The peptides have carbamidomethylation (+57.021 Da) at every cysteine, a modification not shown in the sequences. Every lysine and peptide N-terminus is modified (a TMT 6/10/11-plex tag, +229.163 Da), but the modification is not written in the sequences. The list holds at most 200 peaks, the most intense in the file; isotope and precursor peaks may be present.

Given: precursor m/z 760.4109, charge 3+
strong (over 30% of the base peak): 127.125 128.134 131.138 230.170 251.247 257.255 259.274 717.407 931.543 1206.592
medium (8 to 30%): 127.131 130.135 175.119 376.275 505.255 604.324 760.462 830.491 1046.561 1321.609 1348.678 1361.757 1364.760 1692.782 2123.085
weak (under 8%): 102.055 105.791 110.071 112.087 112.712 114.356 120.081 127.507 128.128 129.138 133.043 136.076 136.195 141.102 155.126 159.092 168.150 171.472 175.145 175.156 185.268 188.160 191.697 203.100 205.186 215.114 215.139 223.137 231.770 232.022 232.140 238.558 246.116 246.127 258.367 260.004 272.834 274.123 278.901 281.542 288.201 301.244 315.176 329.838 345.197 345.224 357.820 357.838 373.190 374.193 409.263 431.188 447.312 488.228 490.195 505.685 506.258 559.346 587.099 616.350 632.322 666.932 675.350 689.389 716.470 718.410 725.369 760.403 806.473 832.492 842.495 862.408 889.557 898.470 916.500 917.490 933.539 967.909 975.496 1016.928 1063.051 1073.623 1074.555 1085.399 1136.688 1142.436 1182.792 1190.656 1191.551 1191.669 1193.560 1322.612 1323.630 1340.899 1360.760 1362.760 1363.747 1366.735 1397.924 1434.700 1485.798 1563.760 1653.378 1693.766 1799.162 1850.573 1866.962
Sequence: KEEIDCDTLLVCIGR (confident, 99%)
Mods: only the fixed ones
Elemental formula: C91[13C]8H169N23[15N]2O31S2
Theoretical neutral mass: 2278.2067 Da
Precursor error: +1.8 ppm
Bond coverage: 13 of 14
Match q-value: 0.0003
Organism: Mytilus galloprovincialis
Observed mass: 2278.211 Da
Residues whose order the peaks leave open: I4-D5
Peak labels: 102.055 immonium E | 112.087 immonium R-NH3 | 127.125 tag reporter | 127.131 tag reporter | 128.128 tag reporter | 128.134 tag reporter | 129.138 tag reporter | 130.135 tag reporter | 131.138 tag reporter | 133.043 immonium C(cam) | 175.119 y1 | 215.114 y2-NH3 | 230.170 whole tag | 232.140 y2 | 345.224 y3 | 373.190 int LVC | 488.228 y4-NH3 | 490.195 int CDTL | 505.255 y4 | 506.258 y4 13C | 604.324 y5 | 716.470 b2 | 717.407 y6 | 718.410 y6 13C | 725.369 b8^2+ | 830.491 y7 | 931.543 y8 | 1046.561 y9 | 1073.623 b5 | 1206.592 y10 | 1348.678 b7 | 1434.700 y12 | 1563.760 y13 | 1692.782 y14

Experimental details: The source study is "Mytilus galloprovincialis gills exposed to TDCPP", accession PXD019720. The material is from Mytilus galloprovincialis. Conditions of this sample: run type: fraction series; material: gills; mixed conditions: control, solvent control (acetone) and TDCPP 10 µg/L at 7 and 28 days; extract: high pH reversed-phase peptide fraction; fraction: fraction 4. Enzyme used for proteolysis: trypsin. Analysis was carried out on LTQ Orbitrap Elite.